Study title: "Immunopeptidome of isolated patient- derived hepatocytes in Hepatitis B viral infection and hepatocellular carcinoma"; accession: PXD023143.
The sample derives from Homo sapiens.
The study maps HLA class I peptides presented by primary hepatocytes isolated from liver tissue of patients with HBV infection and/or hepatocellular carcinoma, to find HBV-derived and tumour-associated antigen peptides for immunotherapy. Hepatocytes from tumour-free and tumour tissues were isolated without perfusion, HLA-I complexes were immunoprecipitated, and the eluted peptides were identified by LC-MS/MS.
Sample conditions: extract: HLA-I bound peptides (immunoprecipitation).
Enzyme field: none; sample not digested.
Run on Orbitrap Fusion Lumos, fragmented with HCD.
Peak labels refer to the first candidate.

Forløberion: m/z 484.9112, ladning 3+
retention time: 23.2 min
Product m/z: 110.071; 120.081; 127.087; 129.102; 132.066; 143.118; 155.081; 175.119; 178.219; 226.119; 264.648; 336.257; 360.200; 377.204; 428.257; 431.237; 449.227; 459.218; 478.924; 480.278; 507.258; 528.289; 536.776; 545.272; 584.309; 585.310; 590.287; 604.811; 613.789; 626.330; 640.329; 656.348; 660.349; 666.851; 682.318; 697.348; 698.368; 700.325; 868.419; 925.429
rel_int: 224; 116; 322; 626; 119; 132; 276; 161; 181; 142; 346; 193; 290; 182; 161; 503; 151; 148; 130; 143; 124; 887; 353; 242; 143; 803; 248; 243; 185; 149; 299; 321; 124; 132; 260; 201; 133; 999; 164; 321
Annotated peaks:
internal PG-CO	127.09
internal PG	155.08
internal APG	226.12
y5++	264.65
y8++	377.20
y4+	431.24
y5+	528.29
b7-H2O+	682.32
b7+	700.33
b9+	868.42
b10+	925.43
Possible sequences: {"QAEAKGDAPGPRGEA-(-0.98)": "medium, 70%", "QAEAKGDPAGPRGEA-(-0.98)": "very low, 20%"}
Neutral mass: 1451.712 Da